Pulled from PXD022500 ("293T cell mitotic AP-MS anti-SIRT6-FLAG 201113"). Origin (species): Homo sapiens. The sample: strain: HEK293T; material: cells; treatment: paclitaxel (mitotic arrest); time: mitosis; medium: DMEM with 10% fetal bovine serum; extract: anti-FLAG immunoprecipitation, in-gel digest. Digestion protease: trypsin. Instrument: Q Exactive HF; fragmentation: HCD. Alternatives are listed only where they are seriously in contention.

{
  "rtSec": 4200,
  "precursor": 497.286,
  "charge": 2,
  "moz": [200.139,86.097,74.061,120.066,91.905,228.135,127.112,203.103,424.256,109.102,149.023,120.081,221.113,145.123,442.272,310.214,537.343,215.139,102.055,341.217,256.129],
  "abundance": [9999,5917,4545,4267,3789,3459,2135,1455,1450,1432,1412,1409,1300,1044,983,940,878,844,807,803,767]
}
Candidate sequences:
- [+57.0215]-GLLTLFATT | more likely than not
Precursor neutral mass: 992.557 Da
Peak assignments: 74.061 -> immonium T | 86.097 -> immonium L/I | 102.055 -> y1-H2O | 120.066 -> y1 | 120.081 -> immonium F | 200.139 -> a2 | 203.103 -> y2-H2O | 215.139 -> LT internal | 221.113 -> y2 | 228.135 -> b2 | 341.217 -> b3 | 424.256 -> b4-H2O | 442.272 -> b4 | 537.343 -> b5-H2O